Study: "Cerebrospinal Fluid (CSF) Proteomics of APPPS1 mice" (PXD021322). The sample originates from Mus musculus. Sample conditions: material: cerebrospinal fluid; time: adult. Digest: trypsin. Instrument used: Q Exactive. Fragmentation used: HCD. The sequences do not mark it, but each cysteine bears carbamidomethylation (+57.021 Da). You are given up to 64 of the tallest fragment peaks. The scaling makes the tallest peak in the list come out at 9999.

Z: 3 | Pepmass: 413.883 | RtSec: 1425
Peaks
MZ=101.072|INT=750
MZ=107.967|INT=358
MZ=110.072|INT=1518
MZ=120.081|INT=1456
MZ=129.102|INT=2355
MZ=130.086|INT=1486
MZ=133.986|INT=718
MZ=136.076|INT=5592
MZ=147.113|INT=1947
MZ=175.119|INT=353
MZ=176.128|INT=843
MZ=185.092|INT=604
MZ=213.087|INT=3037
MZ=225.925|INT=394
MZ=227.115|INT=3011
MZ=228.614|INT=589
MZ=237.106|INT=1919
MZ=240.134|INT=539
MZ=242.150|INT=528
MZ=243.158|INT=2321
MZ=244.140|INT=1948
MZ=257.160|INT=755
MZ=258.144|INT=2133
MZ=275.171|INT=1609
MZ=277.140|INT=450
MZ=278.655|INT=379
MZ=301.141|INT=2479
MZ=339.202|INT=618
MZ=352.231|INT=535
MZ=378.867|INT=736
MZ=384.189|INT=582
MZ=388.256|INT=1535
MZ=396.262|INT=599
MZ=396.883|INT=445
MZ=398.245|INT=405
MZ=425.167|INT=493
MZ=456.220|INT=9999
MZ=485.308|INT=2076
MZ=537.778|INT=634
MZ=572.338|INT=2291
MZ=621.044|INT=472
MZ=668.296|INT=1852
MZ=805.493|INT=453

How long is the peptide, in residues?
Its length is 11 residues.

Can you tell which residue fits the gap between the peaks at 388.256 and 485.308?
The match is proline (P): gap 97.052, residue mass 97.053.

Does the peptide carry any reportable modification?
None to report.

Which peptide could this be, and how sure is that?
SRPDPDSPIQK
Confidence in the match: almost certain

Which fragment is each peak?
101.072 [immonium Q], 129.102 [y1-H2O+], 130.086 [y1-NH3+], 147.113 [y1+], 185.092 [int. SP], 213.087 [int. PD], 227.115 [b2-NH3+], 228.614 [b4++], 242.150 [int. IQ], 243.158 [y4++], 244.140 [b2+], 257.160 [y2-H2O+], 258.144 [y2-NH3+], 275.171 [y2+], 277.140 [b5++], 339.202 [int. PIQ], 388.256 [y3+], 425.167 [int. PDPD], 456.220 [b4+], 485.308 [y4+], 572.338 [y5+], 668.296 [b6+]

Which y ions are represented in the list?
y1, y2, y3, y4 and y5.

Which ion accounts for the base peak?
For m/z 456.220, the assignment is b4+: the first 4 residues (SRPD), charge 1+.

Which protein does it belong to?
A disintegrin and metalloproteinase with thrombospondin motifs 2 (Adamts2, Q8C9W3), residues 1047 to 1057.

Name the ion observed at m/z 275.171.
m/z 275.171 is labelled y2+, which refers to the last 2 residues (QK), charge 1+.